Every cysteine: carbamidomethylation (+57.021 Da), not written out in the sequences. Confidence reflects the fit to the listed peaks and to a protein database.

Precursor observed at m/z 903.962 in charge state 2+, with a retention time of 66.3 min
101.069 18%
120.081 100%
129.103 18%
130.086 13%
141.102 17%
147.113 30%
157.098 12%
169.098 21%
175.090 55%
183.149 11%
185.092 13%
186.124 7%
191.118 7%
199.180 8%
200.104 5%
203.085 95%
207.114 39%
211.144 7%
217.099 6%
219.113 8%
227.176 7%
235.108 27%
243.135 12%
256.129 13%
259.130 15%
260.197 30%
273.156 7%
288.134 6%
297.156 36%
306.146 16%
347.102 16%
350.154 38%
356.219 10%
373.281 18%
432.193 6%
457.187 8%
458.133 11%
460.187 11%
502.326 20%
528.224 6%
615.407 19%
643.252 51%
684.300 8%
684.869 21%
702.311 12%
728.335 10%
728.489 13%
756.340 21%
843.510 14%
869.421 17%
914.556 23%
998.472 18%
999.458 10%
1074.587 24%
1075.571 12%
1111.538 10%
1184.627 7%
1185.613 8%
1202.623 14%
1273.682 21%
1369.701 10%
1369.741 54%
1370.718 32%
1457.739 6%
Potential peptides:
- MAFSPAQCADIIEILK - high
Chemical formula: C80H131N19O24S2
Monoisotopic mass: 1805.9056 Da
Matched intensity: 73%
Cleavages seen: 11 of 15
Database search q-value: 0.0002
Protein match: Lipoprotein (TPE_2738, S5ZXH5)
Measured neutral mass: 1805.909 Da
Stretches of unproven order: M1-A2, S4-P5, A6-Q7, A9-D10
Fragment matches:
147.11 → y1 +K
260.20 → y2 +L
373.28 → y3 +I
502.33 → y4 +E
615.41 → y5 +I
728.49 → y6 +I
914.56 → y8 +AD
1074.59 → y9 +C
1273.68 → y11 +AQ
203.09 → b2 +MA
350.15 → b3 +F
129.10 → y1-H2O
130.09 → y1-NH3
1184.63 → y10-H2O
1185.61 → y10-NH3
175.09 → a2
141.10 → internal-PA-CO
157.10 → internal-SP-CO
169.10 → internal-PA
185.09 → internal-SP
191.12 → internal-AF-CO
199.18 → internal-II-CO
200.10 → internal-AQ
207.11 → internal-FS-CO
217.10 → internal-FS-H2O
219.11 → internal-AF
227.18 → internal-II
235.11 → internal-FS
243.14 → internal-IE
256.13 → internal-SPA
288.13 → internal-AFS-H2O
297.16 → internal-PAQ
306.15 → internal-AFS
347.10 → internal-CAD
356.22 → internal-IIE
457.19 → internal-PAQC
460.19 → internal-CADI
528.22 → internal-PAQCA
643.25 → internal-PAQCAD
101.07 → imm Q
120.08 → imm F

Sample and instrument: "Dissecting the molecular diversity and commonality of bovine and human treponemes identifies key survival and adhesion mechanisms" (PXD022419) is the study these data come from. Conditions of this sample: organism: Treponema pedis; material: cell pellet. For digestion, trypsin was used. Acquired on Q Exactive.